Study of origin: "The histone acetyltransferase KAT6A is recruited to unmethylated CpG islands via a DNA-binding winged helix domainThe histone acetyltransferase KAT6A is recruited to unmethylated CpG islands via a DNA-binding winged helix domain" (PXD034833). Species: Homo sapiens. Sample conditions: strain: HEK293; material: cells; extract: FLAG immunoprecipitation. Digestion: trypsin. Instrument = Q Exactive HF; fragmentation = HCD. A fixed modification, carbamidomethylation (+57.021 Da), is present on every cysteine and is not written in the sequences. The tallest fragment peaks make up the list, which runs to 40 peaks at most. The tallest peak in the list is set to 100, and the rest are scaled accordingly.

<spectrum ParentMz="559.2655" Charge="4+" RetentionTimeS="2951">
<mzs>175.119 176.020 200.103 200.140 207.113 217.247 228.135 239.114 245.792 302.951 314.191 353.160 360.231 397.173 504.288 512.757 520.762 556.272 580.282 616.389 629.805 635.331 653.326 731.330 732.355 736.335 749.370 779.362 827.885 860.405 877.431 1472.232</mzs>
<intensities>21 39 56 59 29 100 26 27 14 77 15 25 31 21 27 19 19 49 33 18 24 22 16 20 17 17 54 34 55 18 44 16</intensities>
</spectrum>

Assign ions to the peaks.
y1 +R	175.119
y4 +NSK	504.288
y5 +M	635.331
y6 +N	749.370
y7 +Q	877.431
y8^2 +F	512.757
y9^2 +S	556.272
y10^2 +F	629.805
y13^2 +PSD	779.362
y14^2 +P	827.885
b2 +NL	228.135
b5 +THN	580.282
y6-NH3	732.355
y7-NH3	860.405
a2	200.140
int. TH	239.114
int. THN	353.160
int. PPSD	397.173

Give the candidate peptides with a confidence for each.
NLTHNPPSDFSFQNMNSKR, 99%

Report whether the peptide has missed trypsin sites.
Cleavage did not occur after K18; the total is 1.

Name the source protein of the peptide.
Serine/threonine-protein kinase 38-like (STK38L, Q9Y2H1), residues 249 to 267.